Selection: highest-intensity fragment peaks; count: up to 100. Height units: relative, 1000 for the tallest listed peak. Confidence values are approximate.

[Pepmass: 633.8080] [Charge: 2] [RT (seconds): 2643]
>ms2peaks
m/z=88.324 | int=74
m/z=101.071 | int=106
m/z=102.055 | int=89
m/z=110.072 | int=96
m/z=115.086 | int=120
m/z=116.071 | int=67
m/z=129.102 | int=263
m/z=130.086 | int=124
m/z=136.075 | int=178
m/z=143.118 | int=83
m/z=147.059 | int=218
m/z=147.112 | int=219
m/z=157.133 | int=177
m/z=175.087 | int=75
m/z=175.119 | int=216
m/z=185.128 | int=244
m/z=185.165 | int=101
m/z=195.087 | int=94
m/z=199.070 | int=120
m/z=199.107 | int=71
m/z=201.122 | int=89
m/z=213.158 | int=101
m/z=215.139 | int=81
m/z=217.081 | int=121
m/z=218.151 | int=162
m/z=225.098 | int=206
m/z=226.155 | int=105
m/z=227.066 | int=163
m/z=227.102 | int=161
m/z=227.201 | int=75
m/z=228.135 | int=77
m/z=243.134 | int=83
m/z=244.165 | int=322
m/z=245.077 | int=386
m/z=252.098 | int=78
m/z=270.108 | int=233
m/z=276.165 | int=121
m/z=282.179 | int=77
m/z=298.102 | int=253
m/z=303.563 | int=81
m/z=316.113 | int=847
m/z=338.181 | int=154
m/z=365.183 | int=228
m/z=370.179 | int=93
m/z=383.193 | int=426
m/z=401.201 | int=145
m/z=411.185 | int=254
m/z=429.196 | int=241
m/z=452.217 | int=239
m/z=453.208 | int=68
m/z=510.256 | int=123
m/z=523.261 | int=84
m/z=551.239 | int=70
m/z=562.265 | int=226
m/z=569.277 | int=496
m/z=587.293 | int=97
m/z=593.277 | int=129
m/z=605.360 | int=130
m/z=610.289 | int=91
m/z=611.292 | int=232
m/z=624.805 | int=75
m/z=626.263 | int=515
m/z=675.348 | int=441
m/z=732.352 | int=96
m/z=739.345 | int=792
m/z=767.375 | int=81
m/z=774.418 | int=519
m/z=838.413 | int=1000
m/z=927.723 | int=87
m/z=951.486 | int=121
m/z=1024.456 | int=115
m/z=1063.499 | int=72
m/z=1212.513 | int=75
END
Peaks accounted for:
102.06 a1
129.10 y1-H2O
130.09 y1-NH3
147.11 y1
157.13 int AI-CO
185.13 int AI
185.17 int IV-CO
201.12 y2-NH3
213.16 int IV
217.08 a2
218.15 y2
227.07 b2-H2O
245.08 b2
298.10 b3-H2O
316.11 b3
365.18 y3
370.18 y6 2+
401.20 a4
411.19 b4-H2O
429.20 b4
452.22 y4
510.26 b5-H2O
562.27 y5-CH4SO
569.28 y10 2+
624.81 precursor-H2O 2+
626.26 y5
675.35 y6-CH4SO
739.35 y6
774.42 y7-CH4SO
838.41 y7
951.49 y8
Peptide call: EDAIVLC(pam)SM(ox)AK
ID confidence: secure, 99%
Also possible: n/a
Mods: propionamide on C7 and oxidation on M9
Theoretical neutral mass: 1265.5996 Da
Precursor mass error: +1.5 ppm
Explained intensity: 63%
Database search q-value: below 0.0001
Source protein: Isobutyryl-CoA dehydrogenase, mitochondrial (ACAD8, Q0NXR6)
Residues: 346-356
Neutral mass: 1265.601 Da
Residues the ladder does not order: none

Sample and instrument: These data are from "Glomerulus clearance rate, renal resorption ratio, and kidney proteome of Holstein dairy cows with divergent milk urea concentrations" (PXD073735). The sample was taken from Bos taurus. Sample details: strain: German Holstein; material: kidney cortex and medulla; medium: total mixed ration, 15% crude protein. The digestion used trypsin. Instrument | Q Exactive HF.